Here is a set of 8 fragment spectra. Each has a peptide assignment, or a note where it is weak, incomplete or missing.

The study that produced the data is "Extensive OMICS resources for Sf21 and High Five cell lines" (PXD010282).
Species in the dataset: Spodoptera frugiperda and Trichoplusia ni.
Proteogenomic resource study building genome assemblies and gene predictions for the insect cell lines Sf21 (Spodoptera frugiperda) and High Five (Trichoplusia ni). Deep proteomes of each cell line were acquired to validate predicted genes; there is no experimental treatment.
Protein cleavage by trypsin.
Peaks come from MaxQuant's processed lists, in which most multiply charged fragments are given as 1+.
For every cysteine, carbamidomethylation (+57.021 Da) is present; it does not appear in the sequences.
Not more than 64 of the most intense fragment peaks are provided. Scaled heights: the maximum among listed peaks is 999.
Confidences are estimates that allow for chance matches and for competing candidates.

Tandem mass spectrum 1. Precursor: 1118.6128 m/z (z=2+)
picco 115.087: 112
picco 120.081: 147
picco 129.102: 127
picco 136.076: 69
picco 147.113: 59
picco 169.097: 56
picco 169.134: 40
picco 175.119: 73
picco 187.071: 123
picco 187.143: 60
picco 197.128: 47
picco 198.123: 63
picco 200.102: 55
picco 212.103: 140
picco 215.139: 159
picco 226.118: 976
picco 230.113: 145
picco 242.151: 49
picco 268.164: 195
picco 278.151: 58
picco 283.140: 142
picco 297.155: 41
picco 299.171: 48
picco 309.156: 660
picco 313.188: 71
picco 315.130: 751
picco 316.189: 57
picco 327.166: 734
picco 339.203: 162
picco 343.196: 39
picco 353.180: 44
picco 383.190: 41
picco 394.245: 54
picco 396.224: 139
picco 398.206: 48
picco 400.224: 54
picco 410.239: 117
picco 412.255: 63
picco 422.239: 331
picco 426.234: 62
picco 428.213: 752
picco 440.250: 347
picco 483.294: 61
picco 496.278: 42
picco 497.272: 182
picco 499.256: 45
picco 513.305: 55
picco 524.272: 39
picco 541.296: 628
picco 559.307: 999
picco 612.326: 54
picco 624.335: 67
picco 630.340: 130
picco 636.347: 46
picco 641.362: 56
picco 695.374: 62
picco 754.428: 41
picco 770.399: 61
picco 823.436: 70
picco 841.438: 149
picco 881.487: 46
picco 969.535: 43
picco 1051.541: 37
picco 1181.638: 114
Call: DAQLIQTALNLSPVAAAPQTLT
Conf.: highly likely, 90%
Also possible: none found
Modified residues: none
Order taken from the database: D1-A2, Q6-T7, L9-L11, S12-A16, P18-T22
Fragment annotation: [(187.07, "b2"), (215.14, "y2-H2O"), (242.15, "int VAA"), (268.16, "int PVA"), (297.16, "int APQ"), (299.17, "int ALN"), (309.16, "int PQT-H2O"), (313.19, "int AQL"), (315.13, "b3"), (316.19, "y3-H2O"), (327.17, "int PQT"), (339.20, "int PVAA"), (343.20, "int IQT"), (410.24, "int PVAAA"), (412.26, "int ALNL"), (428.21, "b4"), (440.25, "int PQTL"), (483.29, "int QLIQ"), (524.27, "b5-NH3"), (541.30, "b5"), (559.31, "y5"), (612.33, "y6-H2O"), (630.34, "y6"), (770.40, "b7"), (823.44, "b8-H2O"), (841.44, "b8"), (1051.54, "b10-NH3"), (1181.64, "b11")]

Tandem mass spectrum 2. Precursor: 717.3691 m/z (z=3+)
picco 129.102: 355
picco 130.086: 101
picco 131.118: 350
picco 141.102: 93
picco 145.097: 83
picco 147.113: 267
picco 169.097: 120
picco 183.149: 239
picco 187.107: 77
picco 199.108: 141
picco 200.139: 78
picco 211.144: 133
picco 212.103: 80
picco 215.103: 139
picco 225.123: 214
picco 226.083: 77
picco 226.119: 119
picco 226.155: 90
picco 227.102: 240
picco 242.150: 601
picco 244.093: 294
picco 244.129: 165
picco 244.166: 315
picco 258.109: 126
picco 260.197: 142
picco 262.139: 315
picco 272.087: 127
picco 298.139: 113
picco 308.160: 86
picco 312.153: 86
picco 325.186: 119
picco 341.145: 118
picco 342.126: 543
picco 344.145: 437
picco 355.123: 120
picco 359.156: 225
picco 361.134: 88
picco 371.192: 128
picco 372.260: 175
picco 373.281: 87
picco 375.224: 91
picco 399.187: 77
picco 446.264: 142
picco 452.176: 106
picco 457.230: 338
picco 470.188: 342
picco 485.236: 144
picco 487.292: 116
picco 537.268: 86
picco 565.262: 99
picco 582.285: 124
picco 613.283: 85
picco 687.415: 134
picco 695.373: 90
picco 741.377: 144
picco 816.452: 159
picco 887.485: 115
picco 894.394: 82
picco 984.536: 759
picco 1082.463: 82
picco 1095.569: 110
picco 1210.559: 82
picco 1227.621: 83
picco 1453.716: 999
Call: IQENPLPEDQPAETVDKPK isolated at M+2
Conf.: almost certain, 99%
Also possible: none found
Modified residues: none
Order taken from the database: I1-Q2, P7-E8, D9-Q10, E13-V15
Fragment annotation: [(129.10, "y1-H2O"), (130.09, "y1-NH3"), (147.11, "y1"), (225.12, "b2-NH3"), (226.16, "y2-H2O"), (242.15, "b2"), (244.17, "y2"), (298.14, "int PAE"), (325.19, "int NPL"), (341.15, "int ENP"), (371.19, "b3"), (372.26, "y3"), (399.19, "int PAET"), (470.19, "int PEDQ"), (485.24, "b4"), (487.29, "y4"), (565.26, "b5-NH3"), (582.29, "b5"), (613.28, "int PAETVD"), (695.37, "b6"), (816.45, "y7"), (887.49, "y8"), (984.54, "y9"), (1095.57, "y10-NH3"), (1227.62, "y11"), (1453.72, "y13")]

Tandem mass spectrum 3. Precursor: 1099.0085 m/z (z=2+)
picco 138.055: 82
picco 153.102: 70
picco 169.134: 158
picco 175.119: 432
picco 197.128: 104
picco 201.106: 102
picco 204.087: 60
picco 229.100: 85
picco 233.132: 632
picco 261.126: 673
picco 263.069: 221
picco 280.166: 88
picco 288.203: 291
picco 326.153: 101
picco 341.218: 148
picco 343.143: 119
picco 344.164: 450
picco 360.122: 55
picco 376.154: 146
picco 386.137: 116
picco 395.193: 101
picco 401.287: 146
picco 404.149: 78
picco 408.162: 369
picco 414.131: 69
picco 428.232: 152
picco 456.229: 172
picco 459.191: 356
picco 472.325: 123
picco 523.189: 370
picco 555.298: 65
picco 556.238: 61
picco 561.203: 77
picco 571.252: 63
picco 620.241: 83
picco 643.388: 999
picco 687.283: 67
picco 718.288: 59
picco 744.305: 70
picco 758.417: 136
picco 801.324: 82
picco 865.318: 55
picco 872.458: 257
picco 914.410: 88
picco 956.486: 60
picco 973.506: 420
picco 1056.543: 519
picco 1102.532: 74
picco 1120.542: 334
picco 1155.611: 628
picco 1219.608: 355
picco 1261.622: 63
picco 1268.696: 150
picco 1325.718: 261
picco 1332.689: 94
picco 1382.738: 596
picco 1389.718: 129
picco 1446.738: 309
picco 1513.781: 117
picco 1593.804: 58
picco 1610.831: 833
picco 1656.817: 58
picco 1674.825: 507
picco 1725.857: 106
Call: MLM(+31.99)DPMGGIVM(+15.99)TNDGNAILR
Conf.: about even, 50%
Also possible: M(+31.99)LMDPMGGIVM(+15.99)TNDGNAILR, about even, 40%
The fragments leave the site open.
Fragment annotation for the leading candidate: [(175.12, "y1"), (201.11, "int PM-CO"), (229.10, "int PM"), (288.20, "y2"), (343.14, "int PMGG"), (401.29, "y3"), (408.16, "b3"), (456.23, "int PMGGI"), (472.33, "y4"), (523.19, "b4"), (555.30, "int PMGGIV"), (620.24, "b5"), (643.39, "y6"), (758.42, "y7"), (865.32, "b8"), (872.46, "y8"), (956.49, "y9-NH3"), (973.51, "y9"), (1056.54, "y10-CH4SO"), (1102.53, "y10-H2O"), (1120.54, "y10"), (1155.61, "y11-CH4SO"), (1219.61, "y11"), (1268.70, "y12-CH4SO"), (1325.72, "y13-CH4SO"), (1332.69, "y12"), (1382.74, "y14-CH4SO"), (1389.72, "y13"), (1446.74, "y14"), (1513.78, "y15-CH4SO"), (1610.83, "y16-CH4SO"), (1656.82, "y16-H2O"), (1674.83, "y16"), (1725.86, "y17-CH4SO")]

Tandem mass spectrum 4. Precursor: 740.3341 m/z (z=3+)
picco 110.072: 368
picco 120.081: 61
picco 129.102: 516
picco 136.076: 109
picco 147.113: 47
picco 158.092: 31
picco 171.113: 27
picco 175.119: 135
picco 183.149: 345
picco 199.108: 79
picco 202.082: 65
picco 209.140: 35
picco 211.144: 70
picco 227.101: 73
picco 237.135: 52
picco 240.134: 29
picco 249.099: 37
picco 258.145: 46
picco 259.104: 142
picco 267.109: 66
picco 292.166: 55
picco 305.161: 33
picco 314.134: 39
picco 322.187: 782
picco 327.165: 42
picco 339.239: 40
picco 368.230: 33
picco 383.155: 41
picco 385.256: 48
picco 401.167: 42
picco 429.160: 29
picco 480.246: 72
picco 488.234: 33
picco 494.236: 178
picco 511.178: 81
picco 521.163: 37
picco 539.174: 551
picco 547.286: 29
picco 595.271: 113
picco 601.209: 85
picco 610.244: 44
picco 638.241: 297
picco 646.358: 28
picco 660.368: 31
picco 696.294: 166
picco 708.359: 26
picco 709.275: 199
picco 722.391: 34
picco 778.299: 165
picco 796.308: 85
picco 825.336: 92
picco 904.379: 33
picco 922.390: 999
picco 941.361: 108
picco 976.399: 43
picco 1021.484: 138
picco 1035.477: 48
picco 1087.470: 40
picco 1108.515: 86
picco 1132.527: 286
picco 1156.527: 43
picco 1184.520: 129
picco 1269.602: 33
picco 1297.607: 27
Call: (+27.99)-EDEHVASYKPIPESDGDFR
Conf.: highly likely, 85%
Also possible: other, less likely, 15%
Modified residues: formylation on the N-terminus
Order taken from the database: E1-H4, Y8-K9, S14-D15, G16-D17
Fragment annotation: [(110.07, "immonium H"), (120.08, "immonium F"), (136.08, "immonium Y"), (158.09, "y1-NH3"), (171.11, "int VA"), (175.12, "y1"), (183.15, "int PI-CO"), (199.11, "int PE-CO"), (209.14, "int HV-CO"), (211.14, "int PI"), (227.10, "int PE"), (237.14, "int HV"), (240.13, "int VAS-H2O"), (249.10, "int EH-H2O"), (258.15, "int VAS"), (267.11, "int EH"), (292.17, "int YK"), (305.16, "y2-NH3"), (314.13, "int PES"), (322.19, "y2"), (339.24, "int KPI"), (429.16, "int PESD"), (494.24, "y4"), (511.18, "a4"), (521.16, "b4-H2O"), (539.17, "b4"), (601.21, "int PESDGD"), (610.24, "a5"), (638.24, "b5"), (696.29, "y6"), (709.28, "b6"), (778.30, "b7-H2O"), (796.31, "b7"), (825.34, "y7"), (904.38, "y8-H2O"), (922.39, "y8"), (941.36, "b8-H2O"), (1035.48, "y9"), (1087.47, "b9"), (1132.53, "y10"), (1156.53, "a10"), (1184.52, "b10"), (1297.61, "b11")]

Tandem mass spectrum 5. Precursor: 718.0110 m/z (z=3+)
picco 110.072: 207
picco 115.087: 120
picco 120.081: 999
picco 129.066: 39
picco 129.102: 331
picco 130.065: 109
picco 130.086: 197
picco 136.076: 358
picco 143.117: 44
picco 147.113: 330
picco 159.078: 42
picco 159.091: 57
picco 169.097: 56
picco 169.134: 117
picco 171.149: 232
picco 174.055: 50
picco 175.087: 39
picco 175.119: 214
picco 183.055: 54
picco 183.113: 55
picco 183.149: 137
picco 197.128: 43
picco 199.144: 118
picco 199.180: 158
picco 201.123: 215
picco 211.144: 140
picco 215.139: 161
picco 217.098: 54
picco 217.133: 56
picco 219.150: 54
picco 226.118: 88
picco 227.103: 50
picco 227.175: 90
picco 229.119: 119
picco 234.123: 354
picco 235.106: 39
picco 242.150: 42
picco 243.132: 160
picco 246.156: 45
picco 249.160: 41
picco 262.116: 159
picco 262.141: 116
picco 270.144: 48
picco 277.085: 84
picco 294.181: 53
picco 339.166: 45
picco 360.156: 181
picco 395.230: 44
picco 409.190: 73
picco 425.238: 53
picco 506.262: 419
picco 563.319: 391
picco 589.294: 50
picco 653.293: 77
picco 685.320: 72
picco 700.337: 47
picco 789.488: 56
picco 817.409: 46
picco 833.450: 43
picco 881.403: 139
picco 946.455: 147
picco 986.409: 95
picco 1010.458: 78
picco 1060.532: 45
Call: NFFSNFGTIIEVEM(+15.99)PFDK isolated at M+1
Conf.: highly likely, 85%
Also possible: other, less likely, 15%
Modified residues: oxidation on M14
Order taken from the database: N1-F2, S4-I10, V12-E13, P15-F16
Fragment annotation: [(120.08, "immonium F"), (129.10, "y1-H2O"), (130.09, "y1-NH3"), (147.11, "y1"), (234.12, "a2"), (262.12, "b2"), (262.14, "y2"), (360.16, "int PFD"), (409.19, "b3"), (506.26, "y4"), (589.29, "y5-CH4SO"), (653.29, "y5"), (817.41, "y7-CH4SO"), (881.40, "y7"), (946.46, "y8-CH4SO"), (1010.46, "y8")]

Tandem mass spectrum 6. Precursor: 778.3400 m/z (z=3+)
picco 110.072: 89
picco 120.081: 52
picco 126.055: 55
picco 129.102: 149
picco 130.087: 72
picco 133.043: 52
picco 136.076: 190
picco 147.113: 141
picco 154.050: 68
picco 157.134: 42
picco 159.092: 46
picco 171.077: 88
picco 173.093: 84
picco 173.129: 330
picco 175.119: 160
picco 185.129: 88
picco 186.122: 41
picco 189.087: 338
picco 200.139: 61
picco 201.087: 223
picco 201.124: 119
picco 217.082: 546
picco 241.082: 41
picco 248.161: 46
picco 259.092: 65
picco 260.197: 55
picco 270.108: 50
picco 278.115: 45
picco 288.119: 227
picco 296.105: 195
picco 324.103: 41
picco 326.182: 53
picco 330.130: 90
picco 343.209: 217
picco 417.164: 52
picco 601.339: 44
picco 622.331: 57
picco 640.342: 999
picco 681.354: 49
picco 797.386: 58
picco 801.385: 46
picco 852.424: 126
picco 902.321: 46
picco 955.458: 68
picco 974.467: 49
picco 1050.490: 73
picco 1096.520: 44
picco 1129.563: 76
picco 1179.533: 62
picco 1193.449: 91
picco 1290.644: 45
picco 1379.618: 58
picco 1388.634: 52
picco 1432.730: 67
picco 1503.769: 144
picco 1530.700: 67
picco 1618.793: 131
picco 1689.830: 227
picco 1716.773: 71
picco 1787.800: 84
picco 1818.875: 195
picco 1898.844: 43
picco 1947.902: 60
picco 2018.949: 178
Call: SEAEEADAAAAAARS(+79.97)PDPAEPAR
Conf.: highly likely, 95%
Also possible: none found
Modified residues: phosphorylation on S15
Order taken from the database: S1-E2, A11-S15, P16-D17, P18-E20, P21-A22
Fragment annotation: [(173.09, "int EA-CO"), (175.12, "y1"), (189.09, "a2"), (201.09, "int EA"), (217.08, "b2"), (241.08, "int EE-H2O"), (259.09, "int EE"), (270.11, "b3-H2O"), (288.12, "b3"), (326.18, "y3-NH3"), (330.13, "int EAE"), (343.21, "y3"), (417.16, "b4"), (622.33, "y6-H2O"), (640.34, "y6"), (681.35, "y14-H3PO4^2+"), (801.39, "y16^2+"), (852.42, "y8"), (974.47, "y20-H3PO4^2+"), (1290.64, "y13-H3PO4"), (1388.63, "y13"), (1432.73, "y15-H3PO4"), (1503.77, "y16-H3PO4"), (1530.70, "y15"), (1618.79, "y17-H3PO4"), (1689.83, "y18-H3PO4"), (1716.77, "y17"), (1787.80, "y18"), (1818.88, "y19-H3PO4"), (1898.84, "y19-H2O"), (1947.90, "y20-H3PO4"), (2018.95, "y21-H3PO4")]

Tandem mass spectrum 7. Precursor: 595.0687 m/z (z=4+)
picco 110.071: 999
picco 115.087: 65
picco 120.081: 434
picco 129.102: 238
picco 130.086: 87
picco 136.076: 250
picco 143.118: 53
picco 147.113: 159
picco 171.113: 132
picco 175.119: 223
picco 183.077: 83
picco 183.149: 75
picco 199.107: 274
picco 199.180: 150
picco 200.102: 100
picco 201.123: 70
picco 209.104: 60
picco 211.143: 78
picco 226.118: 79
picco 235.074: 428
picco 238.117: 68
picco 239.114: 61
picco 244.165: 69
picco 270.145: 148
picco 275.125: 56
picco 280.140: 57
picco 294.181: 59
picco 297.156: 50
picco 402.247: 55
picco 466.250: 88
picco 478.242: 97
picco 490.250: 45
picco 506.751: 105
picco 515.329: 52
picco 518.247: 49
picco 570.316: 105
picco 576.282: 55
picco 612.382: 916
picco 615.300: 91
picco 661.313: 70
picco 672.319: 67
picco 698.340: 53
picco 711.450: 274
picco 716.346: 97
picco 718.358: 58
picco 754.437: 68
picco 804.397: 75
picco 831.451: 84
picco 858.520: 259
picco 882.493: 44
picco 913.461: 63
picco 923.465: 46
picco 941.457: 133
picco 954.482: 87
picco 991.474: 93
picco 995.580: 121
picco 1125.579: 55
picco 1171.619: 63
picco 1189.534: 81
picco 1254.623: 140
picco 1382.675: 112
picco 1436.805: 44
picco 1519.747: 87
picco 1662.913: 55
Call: (+27.99)-AVAAHHTPQALEQHFVPLVQR
Conf.: highly likely, 85%
Also possible: other, less likely, 15%
Modified residues: formylation on the N-terminus
Order taken from the database: A1-V2, A4-H5, P8-Q9, V19-Q20
Fragment annotation: [(110.07, "immonium H"), (120.08, "immonium F"), (171.11, "a2"), (175.12, "y1"), (183.15, "int PL-CO"), (199.11, "b2"), (200.10, "int QA"), (209.10, "int AH"), (211.14, "int PL"), (226.12, "int PQ"), (239.11, "int HT"), (270.15, "b3"), (275.13, "int HH"), (280.14, "int AAH"), (297.16, "int PQA"), (402.25, "y3"), (478.24, "b5"), (506.75, "b10^2+"), (515.33, "y4"), (612.38, "y5"), (615.30, "b6"), (698.34, "b7-H2O"), (711.45, "y6"), (716.35, "b7"), (831.45, "y14^2+"), (858.52, "y7"), (913.46, "a9"), (941.46, "b9"), (995.58, "y8"), (1125.58, "b11"), (1254.62, "b12"), (1382.68, "b13"), (1436.81, "y12"), (1519.75, "b14")]

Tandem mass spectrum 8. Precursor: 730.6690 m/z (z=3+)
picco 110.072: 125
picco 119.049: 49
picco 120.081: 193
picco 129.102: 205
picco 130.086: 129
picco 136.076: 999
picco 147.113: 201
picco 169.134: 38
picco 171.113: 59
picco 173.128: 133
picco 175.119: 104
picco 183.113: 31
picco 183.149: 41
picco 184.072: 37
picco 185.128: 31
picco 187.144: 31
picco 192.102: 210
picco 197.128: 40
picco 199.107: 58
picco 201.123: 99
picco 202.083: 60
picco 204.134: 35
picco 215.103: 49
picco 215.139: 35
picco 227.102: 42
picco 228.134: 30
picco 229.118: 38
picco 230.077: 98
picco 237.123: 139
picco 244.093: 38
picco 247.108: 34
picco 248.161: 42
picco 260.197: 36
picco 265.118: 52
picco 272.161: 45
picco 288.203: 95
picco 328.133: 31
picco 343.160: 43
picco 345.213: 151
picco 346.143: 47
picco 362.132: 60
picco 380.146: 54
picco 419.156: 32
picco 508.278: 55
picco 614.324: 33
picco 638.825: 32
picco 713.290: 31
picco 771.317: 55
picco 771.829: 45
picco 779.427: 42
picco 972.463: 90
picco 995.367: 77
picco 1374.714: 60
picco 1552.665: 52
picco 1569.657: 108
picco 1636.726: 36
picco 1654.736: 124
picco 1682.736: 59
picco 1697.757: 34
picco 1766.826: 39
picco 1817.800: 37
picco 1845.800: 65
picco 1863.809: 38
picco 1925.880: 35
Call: YTDLTSFEAFPTSAIYPTK with a calcium ion in place of two protons (+37.947 Da) (unlocalised)
Conf.: highly likely, 90%
Also possible: none found
Fragment annotation: [(120.08, "immonium F"), (129.10, "y1-H2O"), (130.09, "y1-NH3"), (136.08, "immonium Y"), (147.11, "y1"), (171.11, "int PT-CO"), (185.13, "int AI"), (187.14, "int LT-CO"), (197.13, "int LT-H2O"), (199.11, "int PT"), (201.12, "int DL-CO"), (215.14, "int LT"), (229.12, "int DL"), (237.12, "a2"), (247.11, "b2-H2O"), (248.16, "y2"), (265.12, "b2"), (272.16, "int SAI"), (345.21, "y3"), (362.13, "b3-H2O"), (380.15, "b3"), (508.28, "y4"), (779.43, "y7"), (995.37, "b8"), (1569.66, "b14"), (1654.74, "a15"), (1682.74, "b15"), (1697.76, "y15"), (1817.80, "a16"), (1845.80, "b16"), (1925.88, "y17")]